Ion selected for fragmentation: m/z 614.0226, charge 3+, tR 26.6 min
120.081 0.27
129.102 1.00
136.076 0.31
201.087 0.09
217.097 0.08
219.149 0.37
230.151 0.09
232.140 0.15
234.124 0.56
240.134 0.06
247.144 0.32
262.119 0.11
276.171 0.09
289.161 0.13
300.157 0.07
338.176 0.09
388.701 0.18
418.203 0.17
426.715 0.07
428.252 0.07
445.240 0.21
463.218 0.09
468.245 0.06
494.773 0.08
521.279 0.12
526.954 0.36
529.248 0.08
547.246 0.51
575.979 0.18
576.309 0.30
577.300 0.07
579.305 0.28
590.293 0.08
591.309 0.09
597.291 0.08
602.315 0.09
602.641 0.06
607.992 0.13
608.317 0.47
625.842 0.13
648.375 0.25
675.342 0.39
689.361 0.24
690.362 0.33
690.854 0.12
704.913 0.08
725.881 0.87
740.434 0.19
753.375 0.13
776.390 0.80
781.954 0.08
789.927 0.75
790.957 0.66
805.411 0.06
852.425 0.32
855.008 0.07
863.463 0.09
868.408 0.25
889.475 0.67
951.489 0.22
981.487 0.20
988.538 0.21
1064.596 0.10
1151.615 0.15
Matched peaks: 232.14 -> y2, 648.38 -> y12++, 704.91 -> y13++, 740.43 -> y14++, 790.96 -> y15++, 855.01 -> y16++, 781.95 -> y15-H2O++
Candidates, best first:
* MKTALPTIGIRPTIDGR - probable, 90%
Calculated mass: 1839.0400 Da
Matched intensity: 10%
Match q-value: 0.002
Protein match: L-fucose isomerase (fucI, B2UN39)
Species: Akkermansia muciniphila
Order taken from the database: P6-D15, G16-R17
Likely interfering peptide: NFKAEVYVLTKEEGGR (3+, m/z 613.99): 262.12 -> b2, 289.16 -> y3, 418.20 -> y4, 547.25 -> y5, 590.29 -> b5, 675.34 -> y6, 689.36 -> b6, 776.39 -> y7, 852.43 -> b7, 889.48 -> y8, 951.49 -> b8, 988.54 -> y9

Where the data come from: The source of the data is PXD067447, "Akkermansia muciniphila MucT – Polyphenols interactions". Sampled organism(s): Akkermansia muciniphila ATCC BAA-835. The enzyme used for digestion was trypsin. Instrument and fragmentation method: Orbitrap Exploris 480, HCD.